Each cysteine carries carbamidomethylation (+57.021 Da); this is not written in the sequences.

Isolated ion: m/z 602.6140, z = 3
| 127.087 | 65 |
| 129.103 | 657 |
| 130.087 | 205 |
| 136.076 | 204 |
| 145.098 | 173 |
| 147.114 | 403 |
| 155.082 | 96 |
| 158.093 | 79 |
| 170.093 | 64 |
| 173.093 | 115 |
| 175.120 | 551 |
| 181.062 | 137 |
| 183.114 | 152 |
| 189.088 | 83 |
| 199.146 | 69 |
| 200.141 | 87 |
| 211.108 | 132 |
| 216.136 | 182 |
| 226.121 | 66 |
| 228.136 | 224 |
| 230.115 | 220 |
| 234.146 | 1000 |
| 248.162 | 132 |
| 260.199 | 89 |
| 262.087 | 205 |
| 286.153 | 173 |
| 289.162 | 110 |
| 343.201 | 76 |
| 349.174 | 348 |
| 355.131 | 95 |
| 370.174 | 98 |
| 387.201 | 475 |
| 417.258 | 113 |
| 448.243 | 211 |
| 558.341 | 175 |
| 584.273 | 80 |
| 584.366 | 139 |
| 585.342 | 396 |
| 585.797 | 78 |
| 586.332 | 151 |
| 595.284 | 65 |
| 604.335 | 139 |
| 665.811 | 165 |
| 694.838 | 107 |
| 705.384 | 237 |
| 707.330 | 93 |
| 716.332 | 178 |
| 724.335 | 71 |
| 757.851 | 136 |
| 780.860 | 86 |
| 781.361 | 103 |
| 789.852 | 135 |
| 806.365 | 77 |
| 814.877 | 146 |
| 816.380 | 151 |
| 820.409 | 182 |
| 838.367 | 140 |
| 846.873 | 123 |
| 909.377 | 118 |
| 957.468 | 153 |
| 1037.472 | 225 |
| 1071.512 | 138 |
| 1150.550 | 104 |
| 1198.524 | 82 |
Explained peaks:
147.114 y1+
234.146 y2+
349.174 y3+
448.243 y4+
604.335 y6+
705.384 y7+
820.409 y8+
957.468 y9+
1071.512 y10+
585.797 y11++
665.811 y12++
716.332 y13++
789.852 y14++
846.873 y15++
228.136 b2+
129.103 y1-H2O+
130.087 y1-NH3+
216.136 y2-H2O+
707.330 y13-H2O++
757.851 y14-CH4SO++
814.877 y15-CH4SO++
838.367 y15-NH3++
211.108 b2-NH3+
200.141 a2+
199.146 VV internal
262.087 NM[Oxidation] internal
Match: INM[Oxidation]TCVNHDTGVVDSK
Certainty: high, 99%
Other possibilities: none in contention
Mods: oxidation on M3
Explained intensity: 51%
Cleavages seen: 14 of 15
Precursor neutral mass: 1804.820 Da
Stretches of unproven order: G11-V12

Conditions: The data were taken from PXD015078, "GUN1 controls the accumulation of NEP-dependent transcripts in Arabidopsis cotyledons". Origin (species): Arabidopsis thaliana. Conditions of this sample: strain: Col-0; genotype: wild type; material: seedlings (cotyledons); treatment: lincomycin; time: 6 days after sowing; extract: soluble protein fraction. The proteins were cleaved with trypsin. MS used: Q Exactive.